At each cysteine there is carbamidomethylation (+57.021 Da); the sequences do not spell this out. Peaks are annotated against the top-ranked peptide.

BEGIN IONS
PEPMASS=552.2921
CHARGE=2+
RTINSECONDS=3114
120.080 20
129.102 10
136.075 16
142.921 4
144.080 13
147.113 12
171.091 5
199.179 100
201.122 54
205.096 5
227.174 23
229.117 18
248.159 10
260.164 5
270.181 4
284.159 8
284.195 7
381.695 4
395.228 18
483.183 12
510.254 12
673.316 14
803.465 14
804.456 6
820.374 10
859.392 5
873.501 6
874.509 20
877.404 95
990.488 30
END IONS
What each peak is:
147.113,y1
248.159,y2
395.228,y3
510.254,y4
673.316,y5
820.374,y6
877.404,y7
990.488,y8
227.174,b2
284.195,b3
129.102,y1-H2O
859.392,y7-H2O
199.179,a2
205.096,internal GF
483.183,internal GFYD
120.080,F immonium
136.075,Y immonium
Ranked matches:
1. ILGFYDFTK | near certain
Mods: none
Chemical formula: C55H78N10O14
Mass error: -0.2 ppm
Explained intensity: 71%
Backbone bonds with an ion: 8 of 8
Protein match: Enhanced RNAI (RNA interference) (eri-12, Q17415)
Protein's organism: Caenorhabditis elegans
Neutral mass: 1102.570 Da

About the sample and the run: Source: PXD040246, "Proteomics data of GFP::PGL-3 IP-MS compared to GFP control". Organism of origin: Caenorhabditis elegans. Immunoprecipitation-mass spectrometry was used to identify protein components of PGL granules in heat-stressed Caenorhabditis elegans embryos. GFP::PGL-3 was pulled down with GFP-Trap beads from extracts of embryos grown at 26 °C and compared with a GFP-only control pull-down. Conditions of this sample: material: embryos; treatment: heat stress (26 °C); extract: GFP-Trap immunoprecipitation. Proteolysis was carried out with trypsin. Fragmentation: HCD; instrument: Orbitrap Exploris 480.